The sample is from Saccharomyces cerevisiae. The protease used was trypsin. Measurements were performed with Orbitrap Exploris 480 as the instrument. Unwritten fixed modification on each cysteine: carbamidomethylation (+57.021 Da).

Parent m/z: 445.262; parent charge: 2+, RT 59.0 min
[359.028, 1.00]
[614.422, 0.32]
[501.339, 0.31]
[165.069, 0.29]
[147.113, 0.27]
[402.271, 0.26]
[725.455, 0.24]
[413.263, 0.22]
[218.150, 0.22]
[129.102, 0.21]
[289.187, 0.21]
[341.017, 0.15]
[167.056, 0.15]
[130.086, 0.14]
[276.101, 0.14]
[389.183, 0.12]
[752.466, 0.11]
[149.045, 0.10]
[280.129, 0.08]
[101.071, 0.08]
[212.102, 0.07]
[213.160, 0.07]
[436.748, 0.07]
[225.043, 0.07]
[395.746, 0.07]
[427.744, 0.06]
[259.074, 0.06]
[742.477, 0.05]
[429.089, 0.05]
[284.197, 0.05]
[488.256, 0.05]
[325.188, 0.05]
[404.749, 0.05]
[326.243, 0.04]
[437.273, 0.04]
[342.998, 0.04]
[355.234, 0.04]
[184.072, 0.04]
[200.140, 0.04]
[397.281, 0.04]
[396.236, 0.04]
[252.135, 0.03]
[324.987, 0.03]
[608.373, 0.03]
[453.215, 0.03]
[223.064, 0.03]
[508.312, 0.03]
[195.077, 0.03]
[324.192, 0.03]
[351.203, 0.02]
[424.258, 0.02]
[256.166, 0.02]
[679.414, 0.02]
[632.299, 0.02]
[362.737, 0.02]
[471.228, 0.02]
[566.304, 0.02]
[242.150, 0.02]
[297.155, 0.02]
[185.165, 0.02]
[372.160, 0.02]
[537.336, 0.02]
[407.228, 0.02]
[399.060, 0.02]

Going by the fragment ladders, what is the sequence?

The neutral mass of the precursor (m/z 445.262, 2+) is 888.509 Da.

y-ion ladder, read starting at the C-terminus, from H2O plus a proton (19.018):
y1 147.113: +128.095 = K
y2 218.150: +71.037 = A
y3 289.187: +71.037 = A
y4 402.271: +113.084 = L/I
y5 501.339: +99.068 = V
y6 614.422: +113.083 = L/I
y7 742.477: +128.055 = Q
What is left from the last y ion to MH+: 147.04 = M(+15.99)

b series read N-terminus first; origin at a proton (1.007):
b2 276.101: +275.094 = a mass that would fit M(+15.99) + Q
b3 389.183: +113.082 = L/I
b4 488.256: +99.073 = V

For the matched peptide, M(ox)QLVLAAK, the calculated mass is 888.510 Da. The masses do not tell L from I, so that choice is not read from the ladders.

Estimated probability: 99%
Peaks accounted for:
614.422: y6
501.339: y5
147.113: y1
402.271: y4
725.455: y7-NH3
413.263: parent-CH4SO(2+)
218.150: y2
129.102: y1-H2O
289.187: y3
130.086: y1-NH3
276.101: b2
389.183: b3
101.071: immonium Q
212.102: b2-CH4SO
436.748: parent-NH3(2+)
259.074: b2-NH3
742.477: y7
284.197: internal VLA
488.256: b4
325.188: b3-CH4SO
326.243: internal LVL
355.234: internal VLAA
200.140: y2-H2O
397.281: internal LVLA
608.373: b6-CH4SO
424.258: b4-CH4SO
256.166: internal LAA
679.414: b7-CH4SO
471.228: b4-NH3
372.160: b3-NH3
537.336: b5-CH4SO